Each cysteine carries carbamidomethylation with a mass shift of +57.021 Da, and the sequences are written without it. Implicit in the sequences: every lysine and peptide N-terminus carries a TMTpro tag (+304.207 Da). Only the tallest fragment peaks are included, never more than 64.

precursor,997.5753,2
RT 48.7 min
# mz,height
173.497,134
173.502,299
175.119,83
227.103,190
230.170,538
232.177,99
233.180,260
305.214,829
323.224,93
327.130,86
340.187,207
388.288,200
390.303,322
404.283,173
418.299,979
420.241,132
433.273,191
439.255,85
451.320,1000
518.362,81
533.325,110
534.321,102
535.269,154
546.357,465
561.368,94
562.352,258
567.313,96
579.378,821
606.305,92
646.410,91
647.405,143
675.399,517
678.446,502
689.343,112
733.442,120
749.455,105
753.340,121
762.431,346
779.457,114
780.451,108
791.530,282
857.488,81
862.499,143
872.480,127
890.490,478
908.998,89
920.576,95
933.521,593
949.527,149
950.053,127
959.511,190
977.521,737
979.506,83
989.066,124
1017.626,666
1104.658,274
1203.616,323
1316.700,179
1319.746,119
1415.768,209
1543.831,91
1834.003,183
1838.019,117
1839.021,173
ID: LQESQSPELVQK 99%
Chemical formula: C75[13C]14H150N18[15N]4O28; Mass error: +1.0 ppm; Bonds covered: 11 of 11; Measured neutral mass: 1993.136 Da
Assigned peaks: 227.103 (int(PE)), 305.214 (whole tag), 340.187 (int(PEL)), 390.303 (a1), 418.299 (b1), 439.255 (int(PELV)), 451.320 (y1), 518.362 (a2), 546.357 (b2), 561.368 (y2-18), 562.352 (y2-17), 567.313 (int(PELVQ)), 579.378 (y2), 647.405 (a3), 675.399 (b3), 678.446 (y3), 762.431 (b4), 791.530 (y4), 862.499 (a5), 872.480 (b5-18), 890.490 (b5), 920.576 (y5), 949.527 (a6), 959.511 (b6-18), 977.521 (b6), 989.066 (p-17^2), 1017.626 (y6), 1104.658 (y7), 1203.616 (b8), 1316.700 (b9), 1319.746 (y9), 1415.768 (b10), 1543.831 (b11)

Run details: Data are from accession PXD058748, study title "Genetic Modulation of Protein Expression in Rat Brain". The sample was obtained from Rattus norvegicus. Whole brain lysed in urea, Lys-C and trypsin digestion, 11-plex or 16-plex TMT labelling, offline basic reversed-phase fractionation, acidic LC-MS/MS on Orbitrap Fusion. Conditions of this sample: material: whole brain. The proteins had been digested by trypsin. Fragment spectra were generated by HCD and measured on Orbitrap Fusion.